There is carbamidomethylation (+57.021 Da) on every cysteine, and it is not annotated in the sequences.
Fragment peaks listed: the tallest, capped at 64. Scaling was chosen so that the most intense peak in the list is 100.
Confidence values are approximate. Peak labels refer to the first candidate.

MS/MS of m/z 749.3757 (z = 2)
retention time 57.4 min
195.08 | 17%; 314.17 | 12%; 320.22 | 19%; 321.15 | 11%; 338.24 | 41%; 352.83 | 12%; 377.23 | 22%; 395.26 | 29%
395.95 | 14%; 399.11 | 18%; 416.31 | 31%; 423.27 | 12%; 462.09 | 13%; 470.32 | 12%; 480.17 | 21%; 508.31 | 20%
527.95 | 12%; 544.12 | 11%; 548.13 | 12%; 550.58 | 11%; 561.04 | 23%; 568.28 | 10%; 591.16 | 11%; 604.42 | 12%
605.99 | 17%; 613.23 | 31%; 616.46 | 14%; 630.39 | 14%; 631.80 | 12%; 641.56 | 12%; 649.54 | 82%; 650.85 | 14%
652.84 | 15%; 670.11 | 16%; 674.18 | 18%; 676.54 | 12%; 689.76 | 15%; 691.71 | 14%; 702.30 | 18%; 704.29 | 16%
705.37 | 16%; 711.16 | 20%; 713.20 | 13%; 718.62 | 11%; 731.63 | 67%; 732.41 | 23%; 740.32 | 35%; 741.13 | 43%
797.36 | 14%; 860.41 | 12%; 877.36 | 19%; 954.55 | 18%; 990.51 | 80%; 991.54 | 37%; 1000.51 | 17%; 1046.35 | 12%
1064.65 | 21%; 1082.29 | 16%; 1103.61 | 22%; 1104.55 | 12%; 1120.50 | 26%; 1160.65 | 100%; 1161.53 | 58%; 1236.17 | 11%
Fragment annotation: 416.31 y4 | 877.36 y8 | 990.51 y9 +L | 1103.61 y10 +I | 1160.65 y11 +G | 649.54 y12 2+ +H | 338.24 b3 +EAH | 395.26 b4 +G | 508.31 b5 +I | 954.55 b9 | 860.41 y8-NH3 | 320.22 b3-H2O | 377.23 b4-H2O | 1064.65 b10-H2O | 740.32 parent-H2O 2+ | 991.54 y9 13C | 1104.55 y10 13C | 1161.53 y11 13C
Top hit: EAHGILEGFQPSGR
Match confidence: very strong, 99%
Monoisotopic mass: 1496.7372 Da
Backbone bonds with an ion: 7 of 13
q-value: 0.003
Observed mass: 1496.737 Da
Order not shown by the fragments: E1-A2, E7-F9, P11-R14

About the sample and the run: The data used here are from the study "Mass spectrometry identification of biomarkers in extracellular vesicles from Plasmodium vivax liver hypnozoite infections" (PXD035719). Sample details: material: plasma extracellular vesicles. Digestion enzyme: trypsin. Fragmentation: HCD; instrument: Orbitrap Fusion Lumos. Fragment masses are of low resolution, good to about 0.5 m/z.